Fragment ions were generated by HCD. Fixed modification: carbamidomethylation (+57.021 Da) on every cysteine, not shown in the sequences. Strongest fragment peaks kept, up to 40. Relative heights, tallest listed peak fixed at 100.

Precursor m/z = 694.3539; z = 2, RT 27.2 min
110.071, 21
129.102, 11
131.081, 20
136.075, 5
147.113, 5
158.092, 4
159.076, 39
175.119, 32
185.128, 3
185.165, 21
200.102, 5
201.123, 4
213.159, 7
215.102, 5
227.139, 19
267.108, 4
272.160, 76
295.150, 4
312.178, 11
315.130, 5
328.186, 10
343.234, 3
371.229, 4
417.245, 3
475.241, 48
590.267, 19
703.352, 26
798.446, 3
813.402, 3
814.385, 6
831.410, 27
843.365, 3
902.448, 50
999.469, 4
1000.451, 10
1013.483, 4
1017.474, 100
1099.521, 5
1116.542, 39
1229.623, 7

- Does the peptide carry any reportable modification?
  No reportable modification.

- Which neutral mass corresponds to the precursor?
  1386.693 Da; that is (m/z − 1.00728) times 2.

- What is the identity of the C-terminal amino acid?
  The residue is arginine (R).

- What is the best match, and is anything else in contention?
  SALVDAQLDYHR
Confidence: 99%

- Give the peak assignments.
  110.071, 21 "immonium H"
129.102, 11 "unassigned"
131.081, 20 "a2"
136.075, 5 "immonium Y"
147.113, 5 "unassigned"
158.092, 4 "y1-NH3"
159.076, 39 "b2"
175.119, 32 "y1"
185.128, 3 "int. AL"
185.165, 21 "int. LV-CO"
200.102, 5 "int. AQ"
201.123, 4 "unassigned"
213.159, 7 "int. LV"
215.102, 5 "int. VD"
227.139, 19 "unassigned"
267.108, 4 "unassigned"
272.160, 76 "b3"
295.150, 4 "y2-NH3"
312.178, 11 "y2"
315.130, 5 "int. DAQ"
328.186, 10 "int. LVD"
343.234, 3 "a4"
371.229, 4 "b4"
417.245, 3 "unassigned"
475.241, 48 "y3"
590.267, 19 "y4"
703.352, 26 "y5"
798.446, 3 "unassigned"
813.402, 3 "y6-H2O"
814.385, 6 "y6-NH3"
831.410, 27 "y6"
843.365, 3 "unassigned"
902.448, 50 "y7"
999.469, 4 "y8-H2O"
1000.451, 10 "y8-NH3"
1013.483, 4 "unassigned"
1017.474, 100 "y8"
1099.521, 5 "y9-NH3"
1116.542, 39 "y9"
1229.623, 7 "y10"